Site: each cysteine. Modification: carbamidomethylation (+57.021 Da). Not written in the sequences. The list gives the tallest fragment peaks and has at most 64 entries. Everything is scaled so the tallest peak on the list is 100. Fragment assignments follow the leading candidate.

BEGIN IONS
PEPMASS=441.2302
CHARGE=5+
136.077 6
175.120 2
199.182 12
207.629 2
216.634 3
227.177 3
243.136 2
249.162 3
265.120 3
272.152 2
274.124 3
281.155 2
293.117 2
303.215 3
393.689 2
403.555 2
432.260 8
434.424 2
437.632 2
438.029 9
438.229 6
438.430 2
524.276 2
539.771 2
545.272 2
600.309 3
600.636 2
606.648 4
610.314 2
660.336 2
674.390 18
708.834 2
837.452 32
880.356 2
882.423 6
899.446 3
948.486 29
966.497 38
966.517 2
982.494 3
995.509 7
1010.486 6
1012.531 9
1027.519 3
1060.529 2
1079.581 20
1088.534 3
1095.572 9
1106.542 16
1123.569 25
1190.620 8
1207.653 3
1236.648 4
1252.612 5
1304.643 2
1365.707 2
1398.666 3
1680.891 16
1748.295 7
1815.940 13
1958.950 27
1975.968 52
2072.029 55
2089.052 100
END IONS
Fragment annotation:
- 2089.052: y16
- 2072.029: y16-NH3
- 1975.968: y15
- 966.497: y7
- 837.452: y6
- 948.486: y7-H2O
- 1958.950: y15-NH3
- 1123.569: b9
- 1079.581: y8
- 674.390: y5
- 1106.542: b9-NH3
- 1815.940: y14
- 199.182: a2
- 1095.572: a9
- 432.260: y3
- 1190.620: y9-NH3
- 995.509: b8
- 136.077: imm. Y
- 1236.648: b10
- 303.215: y2
- 216.634: y3++
- 227.177: b2
- 265.120: EY-CO internal
- 1207.653: y9
- 274.124: IC internal
- 293.117: EY internal
- 1365.707: b11
- 175.120: y1
- 243.136: LE internal
- 437.632: precursor-H2O^5
- 610.314: b10-NH3++
- 207.629: y3-H2O++
- 281.155: y4++
- 272.152: y4-H2O++
Peptide call: IICHLKDDQLEYLEEKR
Confidence in the match: 99%
PTMs: only the fixed ones
Molecular formula: C96H156N26O31S
Calculated mass: 2201.1151 Da
Source protein: Heat shock protein 90 (HSP-90, Q8I8Z4)
Position in protein: 148-164
Measured neutral mass: 2201.115 Da
Order not fixed by the main ion series: H4-D8

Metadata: The analysed material came from Diplonema papillatum. The study examines the composition of the mitochondrial pyruvate dehydrogenase complex in the marine diplonemid Paradiplonema papillatum, where the usual E1 subunit is replaced by a prokaryote-derived aceE protein. Whole cells, cytosol and purified mitochondria were each analysed label-free in four biological replicates with two technical replicates, to assess protein abundance and mitochondrial enrichment. Conditions of this sample: strain: ATCC 50162; material: cells; medium: ocean salt medium with 1% horse serum and 0.04% yeast extract; time: late exponential phase. Proteolysis was carried out with trypsin. Spectrometer: LTQ Orbitrap Elite. The software merged each recognised isotope cluster into one peak at charge 1.